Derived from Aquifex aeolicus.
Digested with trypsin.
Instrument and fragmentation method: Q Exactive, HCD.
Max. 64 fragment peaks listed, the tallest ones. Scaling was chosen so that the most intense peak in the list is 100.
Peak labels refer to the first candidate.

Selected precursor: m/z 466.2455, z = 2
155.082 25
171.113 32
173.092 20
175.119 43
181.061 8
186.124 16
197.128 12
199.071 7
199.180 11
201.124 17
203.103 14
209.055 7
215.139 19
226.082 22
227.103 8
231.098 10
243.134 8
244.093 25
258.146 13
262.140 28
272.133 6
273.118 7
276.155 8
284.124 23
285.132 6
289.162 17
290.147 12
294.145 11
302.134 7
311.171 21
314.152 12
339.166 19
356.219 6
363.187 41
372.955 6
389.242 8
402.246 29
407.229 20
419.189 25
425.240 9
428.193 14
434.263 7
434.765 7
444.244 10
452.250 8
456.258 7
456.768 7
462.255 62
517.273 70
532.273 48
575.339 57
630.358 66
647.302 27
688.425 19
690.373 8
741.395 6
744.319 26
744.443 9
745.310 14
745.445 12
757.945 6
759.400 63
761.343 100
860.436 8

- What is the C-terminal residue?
  Arginine, R.

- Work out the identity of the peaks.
  - 175.12: y1 +R
- 289.16: y2 +N
- 402.25: y3 +I
- 517.27: y4 +D
- 630.36: y5 +I
- 759.40: y6 +E
- 173.09: b2 +AT
- 302.13: b3 +E
- 272.13: y2-NH3
- 741.40: y6-H2O
- 155.08: b2-H2O
- 284.12: b3-H2O

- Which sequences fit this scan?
  ATEIDINR
Estimated confidence: 99%
Competing matches: none in contention
Likely co-fragmented peptide: GINDIEDR [z=2] - b2 171.11, y2 290.15, y3 419.19, y4 532.27, y5 647.30, y6 761.34